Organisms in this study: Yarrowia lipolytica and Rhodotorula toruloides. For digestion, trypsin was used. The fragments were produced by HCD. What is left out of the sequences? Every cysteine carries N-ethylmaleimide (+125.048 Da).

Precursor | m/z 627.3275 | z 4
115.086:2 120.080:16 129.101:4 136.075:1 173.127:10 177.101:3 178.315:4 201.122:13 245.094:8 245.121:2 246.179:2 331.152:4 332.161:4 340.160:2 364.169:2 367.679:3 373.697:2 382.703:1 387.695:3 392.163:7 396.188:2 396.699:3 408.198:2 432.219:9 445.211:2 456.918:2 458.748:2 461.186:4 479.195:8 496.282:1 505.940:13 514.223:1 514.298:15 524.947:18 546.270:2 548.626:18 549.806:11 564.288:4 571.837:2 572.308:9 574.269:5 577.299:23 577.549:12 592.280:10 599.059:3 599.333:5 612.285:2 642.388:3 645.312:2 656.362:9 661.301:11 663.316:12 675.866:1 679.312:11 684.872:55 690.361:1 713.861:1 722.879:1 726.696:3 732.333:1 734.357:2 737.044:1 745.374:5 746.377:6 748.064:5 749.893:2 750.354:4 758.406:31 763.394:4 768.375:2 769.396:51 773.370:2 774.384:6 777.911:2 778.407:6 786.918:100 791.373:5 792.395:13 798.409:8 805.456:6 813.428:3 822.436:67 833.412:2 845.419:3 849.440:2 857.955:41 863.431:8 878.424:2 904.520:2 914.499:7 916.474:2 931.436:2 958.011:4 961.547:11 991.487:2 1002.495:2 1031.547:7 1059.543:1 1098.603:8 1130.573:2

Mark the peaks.
246.18 -> y2 +VK | 514.30 -> y5 +PGN | 642.39 -> y6 +K | 805.46 -> y7 +Y | 904.52 -> y8 +V | 961.55 -> y9 +G | 1098.60 -> y10 +H | 549.81 -> y10^2+ | 656.36 -> y12^2+ +NV | 684.87 -> y13^2+ +G | 456.92 -> y13^3+ | 758.41 -> y14^2+ +F | 505.94 -> y14^3+ | 786.92 -> y15^2+ +G | 524.95 -> y15^3+ | 822.44 -> y16^2+ +A | 548.63 -> y16^3+ | 857.96 -> y17^2+ +A | 572.31 -> y17^3+ | 914.50 -> y18^2+ +I | 958.01 -> y19^2+ +S | 1031.55 -> y20^2+ +F | 737.04 -> y21^3+ +M[+15.9949] | 769.40 -> y22^3+ +P | 577.30 -> y22^4+ | 798.41 -> y23^3+ +S | 599.06 -> y23^4+ | 201.12 -> b2 +IS | 445.21 -> b4 +PM[+15.9949] | 592.28 -> b5 +F | 679.31 -> b6 +S | 792.40 -> b7 +I | 863.43 -> b8 +A | 991.49 -> b10 +AG | 129.10 -> y1-18 | 749.89 -> y14-17^2+ | 778.41 -> y15-17^2+ | 849.44 -> y17-17^2+ | 574.27 -> b5-18 | 661.30 -> b6-18 | 774.38 -> b7-18 | 845.42 -> b8-18 | 173.13 -> a2 | 564.29 -> a5 | 245.09 -> internal-PM[+15.9949] | 392.16 -> internal-PM[+15.9949]F | 408.20 -> internal-GNVH | 479.20 -> internal-SPM[+15.9949]F | 663.32 -> internal-PM[+15.9949]FSIA | 120.08 -> imm. F | 136.08 -> imm. Y | 577.55 -> y22^4+ isotope

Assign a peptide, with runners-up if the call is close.
ISPM[+15.9949]FSIAAGFGNVHGVYKPGNVK [firm, 99%]